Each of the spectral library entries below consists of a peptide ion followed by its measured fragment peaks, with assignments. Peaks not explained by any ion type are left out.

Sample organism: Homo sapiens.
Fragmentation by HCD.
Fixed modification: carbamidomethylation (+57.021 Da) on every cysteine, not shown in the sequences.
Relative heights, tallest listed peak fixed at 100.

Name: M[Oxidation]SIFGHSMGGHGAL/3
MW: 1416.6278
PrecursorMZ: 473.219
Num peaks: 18
110.072 72 imm(H)
120.082 100 imm(F)
132.103 14 y1
207.081 14 a2
235.076 19 b2
342.157 17 int. FGH
348.160 8 b3
397.222 8 y4
424.698 10 y9-H2O 2+
433.703 20 y9 2+
453.206 8 y10-H2O 2+
462.215 23 y10 2+
526.745 22 y11-H2O 2+
535.749 52 y11 2+
642.304 15 y7
711.329 9 y8-H2O
729.339 33 y8
923.421 8 y10
Chance of being right: 0.99